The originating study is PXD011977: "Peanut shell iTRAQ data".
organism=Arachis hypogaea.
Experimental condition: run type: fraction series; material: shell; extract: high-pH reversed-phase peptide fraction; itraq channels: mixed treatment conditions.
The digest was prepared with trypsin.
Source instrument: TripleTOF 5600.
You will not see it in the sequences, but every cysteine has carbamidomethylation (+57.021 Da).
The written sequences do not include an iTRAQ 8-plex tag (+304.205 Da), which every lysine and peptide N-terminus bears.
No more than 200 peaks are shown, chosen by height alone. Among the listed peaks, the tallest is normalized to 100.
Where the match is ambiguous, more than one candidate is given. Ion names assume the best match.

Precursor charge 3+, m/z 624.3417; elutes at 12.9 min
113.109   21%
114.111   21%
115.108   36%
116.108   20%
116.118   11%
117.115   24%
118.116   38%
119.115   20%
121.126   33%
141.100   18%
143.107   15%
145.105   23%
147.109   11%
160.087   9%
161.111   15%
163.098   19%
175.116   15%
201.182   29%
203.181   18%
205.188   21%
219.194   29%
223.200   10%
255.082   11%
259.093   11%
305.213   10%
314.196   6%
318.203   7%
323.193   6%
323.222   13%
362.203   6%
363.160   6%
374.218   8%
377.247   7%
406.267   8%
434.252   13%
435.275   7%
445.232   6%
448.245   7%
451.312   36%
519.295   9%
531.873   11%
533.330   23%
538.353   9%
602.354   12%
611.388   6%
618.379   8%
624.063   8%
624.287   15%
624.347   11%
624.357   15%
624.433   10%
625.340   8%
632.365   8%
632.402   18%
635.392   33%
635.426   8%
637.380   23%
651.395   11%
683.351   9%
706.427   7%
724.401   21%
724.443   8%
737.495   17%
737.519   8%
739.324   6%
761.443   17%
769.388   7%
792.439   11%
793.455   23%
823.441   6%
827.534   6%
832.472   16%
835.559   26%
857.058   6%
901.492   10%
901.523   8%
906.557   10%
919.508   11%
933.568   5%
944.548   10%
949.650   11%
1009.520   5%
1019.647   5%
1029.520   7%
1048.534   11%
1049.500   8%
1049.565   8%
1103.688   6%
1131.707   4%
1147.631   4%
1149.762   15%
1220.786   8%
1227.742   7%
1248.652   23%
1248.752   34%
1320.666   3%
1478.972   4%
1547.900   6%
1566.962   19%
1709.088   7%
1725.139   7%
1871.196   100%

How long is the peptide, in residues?
Residues: 12.

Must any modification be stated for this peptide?
No modifications to list.

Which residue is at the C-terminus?
K, that is, lysine.

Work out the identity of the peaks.
113.109 tag reporter, 114.111 tag reporter, 115.108 tag reporter, 116.108 tag reporter, 116.118 tag reporter, 117.115 tag reporter, 118.116 tag reporter, 119.115 tag reporter, 305.213 tag ion, 406.267 a1+, 434.252 b1+, 451.312 y1+, 533.330 b2+, 624.347 precursor+++, 632.402 b3+, 637.380 y3+, 724.401 y4+, 761.443 b4+, 832.472 b5+, 901.492 b6-H2O+, 919.508 b6+, 1048.534 b7+, 1147.631 b8+

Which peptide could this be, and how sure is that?
EVVEASEVSGEK (99%)